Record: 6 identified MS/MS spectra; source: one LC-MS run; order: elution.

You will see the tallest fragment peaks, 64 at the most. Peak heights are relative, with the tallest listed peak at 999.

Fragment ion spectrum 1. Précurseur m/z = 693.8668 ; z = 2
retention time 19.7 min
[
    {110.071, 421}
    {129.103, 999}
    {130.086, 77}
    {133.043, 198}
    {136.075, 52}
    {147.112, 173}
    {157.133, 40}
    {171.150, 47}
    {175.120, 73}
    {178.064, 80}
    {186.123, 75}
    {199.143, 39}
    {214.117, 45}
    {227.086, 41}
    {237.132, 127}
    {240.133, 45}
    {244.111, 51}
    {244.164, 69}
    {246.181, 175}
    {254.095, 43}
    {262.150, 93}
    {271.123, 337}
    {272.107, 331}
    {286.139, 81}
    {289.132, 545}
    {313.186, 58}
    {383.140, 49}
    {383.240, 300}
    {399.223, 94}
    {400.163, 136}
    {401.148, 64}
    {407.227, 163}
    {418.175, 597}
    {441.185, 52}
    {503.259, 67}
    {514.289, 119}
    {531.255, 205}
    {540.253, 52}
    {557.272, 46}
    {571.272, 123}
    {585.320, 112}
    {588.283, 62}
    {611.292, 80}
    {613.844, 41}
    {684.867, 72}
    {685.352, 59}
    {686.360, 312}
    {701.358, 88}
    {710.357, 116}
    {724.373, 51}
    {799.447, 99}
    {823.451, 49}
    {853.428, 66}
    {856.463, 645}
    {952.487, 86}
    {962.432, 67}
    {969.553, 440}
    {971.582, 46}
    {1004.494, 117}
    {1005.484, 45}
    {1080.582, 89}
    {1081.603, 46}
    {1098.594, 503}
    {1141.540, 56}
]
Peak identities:
m/z 147.112: y1 +K
m/z 246.181: y2 +V
m/z 383.240: y3 +H
m/z 514.289: y4 +M
m/z 585.320: y5 +A
m/z 686.360: y6 +T
m/z 799.447: y7 +I
m/z 856.463: y8 +G
m/z 969.553: y9 +L
m/z 1098.594: y10 +E
m/z 613.844: y11++ +K
m/z 289.132: b2 +C[+57.0215]K
m/z 418.175: b3 +E
m/z 531.255: b4 +L
m/z 588.283: b5 +G
m/z 701.358: b6 +I
m/z 1004.494: b9 +TAM
m/z 1141.540: b10 +H
m/z 571.272: b10++
m/z 129.103: y1-H2O
m/z 130.086: y1-NH3
m/z 1080.582: y10-H2O
m/z 271.123: b2-H2O
m/z 272.107: b2-NH3
m/z 400.163: b3-H2O
m/z 401.148: b3-NH3
m/z 133.043: a1
m/z 684.867: precursor-H2O++
m/z 685.352: precursor-NH3++
m/z 237.132: int(HV)
m/z 110.071: imm(H)
Sequences that fit:
* C[+57.0215]KELGITAMHVK (very high)

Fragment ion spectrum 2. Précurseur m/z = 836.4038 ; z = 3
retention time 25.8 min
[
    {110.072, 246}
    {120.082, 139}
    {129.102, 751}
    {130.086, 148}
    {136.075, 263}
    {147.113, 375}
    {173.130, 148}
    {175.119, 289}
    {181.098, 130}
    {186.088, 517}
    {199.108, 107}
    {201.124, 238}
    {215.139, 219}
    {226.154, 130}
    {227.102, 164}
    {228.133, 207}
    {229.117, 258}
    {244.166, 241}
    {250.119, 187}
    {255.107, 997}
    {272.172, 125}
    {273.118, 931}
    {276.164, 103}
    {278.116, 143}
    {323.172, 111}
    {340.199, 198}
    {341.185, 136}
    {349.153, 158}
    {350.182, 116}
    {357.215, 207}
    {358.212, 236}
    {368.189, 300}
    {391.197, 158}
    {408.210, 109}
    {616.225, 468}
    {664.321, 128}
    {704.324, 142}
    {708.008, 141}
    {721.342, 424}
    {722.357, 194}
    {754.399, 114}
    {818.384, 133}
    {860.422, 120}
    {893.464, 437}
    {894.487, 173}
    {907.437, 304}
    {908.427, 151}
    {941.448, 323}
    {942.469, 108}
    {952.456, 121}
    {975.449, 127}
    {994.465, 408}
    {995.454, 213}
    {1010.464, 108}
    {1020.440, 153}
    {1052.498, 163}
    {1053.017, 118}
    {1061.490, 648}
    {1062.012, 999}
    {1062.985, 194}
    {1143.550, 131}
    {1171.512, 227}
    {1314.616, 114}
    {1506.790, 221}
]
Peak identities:
m/z 147.113: y1 +K
m/z 408.210: y4 +SSS
m/z 893.464: y8
m/z 1506.790: y14
m/z 1061.490: y21++
m/z 186.088: b2 +AN
m/z 273.118: b3 +S
m/z 129.102: y1-H2O
m/z 130.086: y1-NH3
m/z 860.422: y16-NH3++
m/z 975.449: y19-H2O++
m/z 1052.498: y21-H2O++
m/z 255.107: b3-H2O
m/z 368.189: b4-H2O
m/z 358.212: int(PIF)
m/z 120.082: imm(F)
Sequences that fit:
* ANSLPGSGSDDPTEASKPIFQSSSK (high)

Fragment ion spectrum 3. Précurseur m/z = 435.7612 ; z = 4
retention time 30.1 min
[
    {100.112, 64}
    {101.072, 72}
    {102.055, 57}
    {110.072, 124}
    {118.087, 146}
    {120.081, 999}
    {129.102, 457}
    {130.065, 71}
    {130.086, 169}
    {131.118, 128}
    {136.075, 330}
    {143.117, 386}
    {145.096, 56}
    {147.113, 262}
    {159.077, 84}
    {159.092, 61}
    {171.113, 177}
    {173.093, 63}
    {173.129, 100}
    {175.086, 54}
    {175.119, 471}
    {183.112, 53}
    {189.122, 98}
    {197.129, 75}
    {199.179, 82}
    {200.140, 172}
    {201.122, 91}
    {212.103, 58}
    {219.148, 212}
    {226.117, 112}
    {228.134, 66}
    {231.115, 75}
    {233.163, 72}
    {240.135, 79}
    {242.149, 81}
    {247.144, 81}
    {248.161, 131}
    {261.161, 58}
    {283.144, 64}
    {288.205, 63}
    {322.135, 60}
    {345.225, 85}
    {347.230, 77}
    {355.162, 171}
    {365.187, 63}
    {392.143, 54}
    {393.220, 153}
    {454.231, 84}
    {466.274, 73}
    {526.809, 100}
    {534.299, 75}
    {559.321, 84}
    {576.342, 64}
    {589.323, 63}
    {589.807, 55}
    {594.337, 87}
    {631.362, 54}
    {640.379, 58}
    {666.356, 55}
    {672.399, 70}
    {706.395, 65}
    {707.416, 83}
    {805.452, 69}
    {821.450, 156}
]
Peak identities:
m/z 147.113: y1 +K
m/z 248.161: y2 +T
m/z 347.230: y3 +V
m/z 640.379: y6 +GHV
m/z 526.809: y10++
m/z 171.113: b2 +VA
m/z 129.102: y1-H2O
m/z 130.086: y1-NH3
m/z 143.117: a2
m/z 110.072: imm(H)
m/z 120.081: imm(F)
Sequences that fit:
* VATGLFVGLNKGHVVTK (high)

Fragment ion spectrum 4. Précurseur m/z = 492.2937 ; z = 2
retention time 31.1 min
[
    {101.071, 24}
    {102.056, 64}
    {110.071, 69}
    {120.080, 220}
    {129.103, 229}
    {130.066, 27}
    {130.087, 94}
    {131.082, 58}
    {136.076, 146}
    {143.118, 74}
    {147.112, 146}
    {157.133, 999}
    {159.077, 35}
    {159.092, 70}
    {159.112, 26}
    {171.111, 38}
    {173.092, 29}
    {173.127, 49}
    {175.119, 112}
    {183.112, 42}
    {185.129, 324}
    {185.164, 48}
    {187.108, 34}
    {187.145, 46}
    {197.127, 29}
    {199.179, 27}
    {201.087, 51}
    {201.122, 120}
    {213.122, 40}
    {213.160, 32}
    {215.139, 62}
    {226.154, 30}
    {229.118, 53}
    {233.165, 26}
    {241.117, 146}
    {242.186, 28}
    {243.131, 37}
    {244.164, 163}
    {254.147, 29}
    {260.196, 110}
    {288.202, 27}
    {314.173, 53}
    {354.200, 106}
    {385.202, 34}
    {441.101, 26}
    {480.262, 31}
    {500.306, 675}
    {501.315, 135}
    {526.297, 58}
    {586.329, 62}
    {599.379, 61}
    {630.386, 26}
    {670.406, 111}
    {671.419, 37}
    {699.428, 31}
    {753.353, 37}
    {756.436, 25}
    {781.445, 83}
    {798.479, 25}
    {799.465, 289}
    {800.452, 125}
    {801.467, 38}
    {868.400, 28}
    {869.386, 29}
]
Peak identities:
m/z 147.112: y1 +K
m/z 260.196: y2 +L
m/z 599.379: y5 +IPE
m/z 670.406: y6 +A
m/z 799.465: y7 +E
m/z 185.129: b2 +AI
m/z 314.173: b3 +E
m/z 385.202: b4 +A
m/z 129.103: y1-H2O
m/z 130.087: y1-NH3
m/z 242.186: y2-H2O
m/z 781.445: y7-H2O
m/z 157.133: a2
m/z 102.056: imm(E)
Sequences that fit:
* AIEAIPELK (very high)

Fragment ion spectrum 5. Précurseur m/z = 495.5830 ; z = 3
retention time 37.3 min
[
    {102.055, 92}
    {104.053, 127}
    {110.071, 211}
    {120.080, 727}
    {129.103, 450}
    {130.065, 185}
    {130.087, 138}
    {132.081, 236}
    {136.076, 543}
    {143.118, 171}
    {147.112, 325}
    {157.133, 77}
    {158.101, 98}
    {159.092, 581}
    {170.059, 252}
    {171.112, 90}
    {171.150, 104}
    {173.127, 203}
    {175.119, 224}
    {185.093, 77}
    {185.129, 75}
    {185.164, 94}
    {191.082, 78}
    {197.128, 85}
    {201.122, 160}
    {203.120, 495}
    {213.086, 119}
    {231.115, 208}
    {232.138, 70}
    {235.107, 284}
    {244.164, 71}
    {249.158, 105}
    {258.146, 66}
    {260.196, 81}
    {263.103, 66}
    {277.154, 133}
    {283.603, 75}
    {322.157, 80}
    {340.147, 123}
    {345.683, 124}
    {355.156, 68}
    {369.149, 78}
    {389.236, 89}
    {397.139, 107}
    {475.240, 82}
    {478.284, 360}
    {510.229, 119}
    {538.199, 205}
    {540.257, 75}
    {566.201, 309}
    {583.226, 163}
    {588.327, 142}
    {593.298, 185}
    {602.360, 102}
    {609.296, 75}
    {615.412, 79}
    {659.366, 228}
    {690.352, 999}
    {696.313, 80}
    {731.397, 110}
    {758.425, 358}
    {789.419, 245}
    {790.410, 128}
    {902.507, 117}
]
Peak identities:
m/z 175.119: y1 +R
m/z 232.138: y2 +G
m/z 478.284: y4 +FV
m/z 593.298: y5 +D
m/z 690.352: y6 +P
m/z 345.683: y6++
m/z 789.419: y7 +V
m/z 902.507: y8 +I
m/z 583.226: b5
m/z 696.313: b6 +I
m/z 110.071: imm(H)
m/z 120.080: imm(F)
m/z 159.092: imm(W)
Sequences that fit:
* WSDGHIVPDFVGR (very high)

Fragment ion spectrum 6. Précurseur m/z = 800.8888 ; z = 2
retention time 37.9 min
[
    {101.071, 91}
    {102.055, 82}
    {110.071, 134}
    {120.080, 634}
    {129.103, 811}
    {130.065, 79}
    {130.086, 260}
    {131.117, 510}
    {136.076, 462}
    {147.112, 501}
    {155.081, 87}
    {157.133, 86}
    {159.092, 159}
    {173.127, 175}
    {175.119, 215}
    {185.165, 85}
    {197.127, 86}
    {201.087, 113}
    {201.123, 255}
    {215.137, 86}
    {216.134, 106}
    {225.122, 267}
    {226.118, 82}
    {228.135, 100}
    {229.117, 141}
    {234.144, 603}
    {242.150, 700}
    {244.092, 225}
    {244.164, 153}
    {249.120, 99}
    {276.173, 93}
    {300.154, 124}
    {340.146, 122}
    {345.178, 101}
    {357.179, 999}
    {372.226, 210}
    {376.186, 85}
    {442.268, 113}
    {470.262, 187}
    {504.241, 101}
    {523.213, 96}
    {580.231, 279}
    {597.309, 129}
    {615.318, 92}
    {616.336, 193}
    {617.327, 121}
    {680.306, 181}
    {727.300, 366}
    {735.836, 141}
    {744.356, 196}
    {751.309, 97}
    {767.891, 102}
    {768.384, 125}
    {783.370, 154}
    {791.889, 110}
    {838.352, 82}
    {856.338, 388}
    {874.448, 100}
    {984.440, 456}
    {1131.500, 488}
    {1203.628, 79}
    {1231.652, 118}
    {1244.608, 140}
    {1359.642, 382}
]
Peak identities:
m/z 147.112: y1 +K
m/z 234.144: y2 +S
m/z 523.213: y4 +C[+57.0215]E
m/z 580.231: y5 +G
m/z 727.300: y6 +F
m/z 856.338: y7 +E
m/z 984.440: y8 +K
m/z 1131.500: y9 +F
m/z 1244.608: y10 +L
m/z 1359.642: y11 +D
m/z 680.306: y11++
m/z 744.356: y12++ +Q
m/z 242.150: b2 +LQ
m/z 357.179: b3 +D
m/z 470.262: b4 +L
m/z 617.327: b5 +F
m/z 129.103: y1-H2O
m/z 130.086: y1-NH3
m/z 216.134: y2-H2O
m/z 345.178: y3-H2O
m/z 838.352: y7-H2O
m/z 735.836: y12-NH3++
m/z 225.122: b2-NH3
m/z 340.146: b3-NH3
m/z 791.889: precursor-H2O++
m/z 201.123: int(DL-CO)
m/z 229.117: int(DL)
m/z 244.092: int(QD)
m/z 376.186: int(DLF)
m/z 504.241: int(QDLF)
m/z 101.071: imm(Q)
m/z 102.055: imm(E)
m/z 120.080: imm(F)
Sequences that fit:
* LQDLFKEFGC[+57.0215]ESK (very high)

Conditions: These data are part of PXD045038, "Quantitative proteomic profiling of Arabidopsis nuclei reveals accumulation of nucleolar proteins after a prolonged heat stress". The sample originates from Arabidopsis thaliana. The study asks how heat stress changes the nuclear proteome of Arabidopsis seedlings. Nuclei were isolated from 15-day-old Col-0 seedlings at 22 °C, after 37 °C for 4 h or 24 h, and after 24 h recovery at 22 °C, with three biological replicates each, and analysed by label-free quantification. Percoll-gradient nuclei isolation from seedlings; nuclear proteins stacked in SDS-PAGE gel, in-gel trypsin digestion; nanoAcquity nanoLC coupled to Q Exactive Plus, data-dependent acquisition, label-free XIC quantification (Proline). The sample: strain: Col-0; material: seedling nuclei; time: 15-day-old seedlings; medium: MS medium with 1% sucrose; extract: nuclear protein extract. Peptides were generated by digestion with trypsin. These spectra were measured on Q Exactive Plus.